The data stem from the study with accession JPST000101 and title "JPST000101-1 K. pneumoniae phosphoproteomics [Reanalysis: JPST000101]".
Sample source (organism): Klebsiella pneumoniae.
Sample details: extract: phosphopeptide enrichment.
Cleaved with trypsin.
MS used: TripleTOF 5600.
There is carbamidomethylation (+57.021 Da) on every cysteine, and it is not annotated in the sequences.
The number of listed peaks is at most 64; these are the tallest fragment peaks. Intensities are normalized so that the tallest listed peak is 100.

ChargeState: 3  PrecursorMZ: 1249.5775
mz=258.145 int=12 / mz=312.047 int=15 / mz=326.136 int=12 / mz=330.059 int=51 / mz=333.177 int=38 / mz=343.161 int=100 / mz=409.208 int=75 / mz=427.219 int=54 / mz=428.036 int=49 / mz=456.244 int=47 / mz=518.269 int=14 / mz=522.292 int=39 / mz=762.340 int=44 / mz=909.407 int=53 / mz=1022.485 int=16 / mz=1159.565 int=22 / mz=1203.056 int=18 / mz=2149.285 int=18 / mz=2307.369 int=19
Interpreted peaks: 333.177 -> y3+ +GEK | 762.340 -> y6+ +WQD | 909.407 -> y7+ +F | 1022.485 -> y8+ +L | 343.161 -> b3+ +NLD | 456.244 -> b4+ +L | 258.145 -> y2-H2O+ | 326.136 -> b3-NH3+
Candidates, best first:
#1 NLDLICANDVSQPNQGFNSDSNALHLFWQDGEK	60%